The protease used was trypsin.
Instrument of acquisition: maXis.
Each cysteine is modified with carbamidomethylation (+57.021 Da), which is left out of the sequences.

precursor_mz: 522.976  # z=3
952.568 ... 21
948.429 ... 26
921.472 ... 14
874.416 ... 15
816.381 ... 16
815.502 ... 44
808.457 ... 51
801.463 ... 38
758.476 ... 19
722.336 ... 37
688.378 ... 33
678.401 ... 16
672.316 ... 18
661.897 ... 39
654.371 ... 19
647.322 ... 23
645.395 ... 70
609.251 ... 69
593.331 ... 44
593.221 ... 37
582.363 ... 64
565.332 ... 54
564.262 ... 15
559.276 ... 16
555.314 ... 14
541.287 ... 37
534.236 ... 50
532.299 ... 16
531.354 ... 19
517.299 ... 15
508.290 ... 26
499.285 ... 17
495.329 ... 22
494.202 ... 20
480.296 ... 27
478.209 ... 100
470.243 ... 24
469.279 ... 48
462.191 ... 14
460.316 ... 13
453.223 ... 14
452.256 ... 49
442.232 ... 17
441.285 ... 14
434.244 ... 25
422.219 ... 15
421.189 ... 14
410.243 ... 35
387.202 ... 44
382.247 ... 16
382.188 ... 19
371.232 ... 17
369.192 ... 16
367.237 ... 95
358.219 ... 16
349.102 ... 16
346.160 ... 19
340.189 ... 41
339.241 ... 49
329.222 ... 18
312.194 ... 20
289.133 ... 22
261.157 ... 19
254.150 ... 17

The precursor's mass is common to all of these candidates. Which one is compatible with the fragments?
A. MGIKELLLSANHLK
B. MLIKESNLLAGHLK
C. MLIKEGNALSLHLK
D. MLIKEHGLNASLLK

The answer is MLIKEHGLNASLLK, option D.

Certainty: high, 99%
What each peak is: 358.219 [b3] | 371.232 [y7-NH3^2+] | 460.316 [y4] | 517.299 [parent-NH3^3+] | 531.354 [y5] | 532.299 [y10-H2O^2+] | 645.395 [y6] | 654.371 [b12^2+] | 661.897 [y12^2+] | 758.476 [y7] | 815.502 [y8] | 952.568 [y9]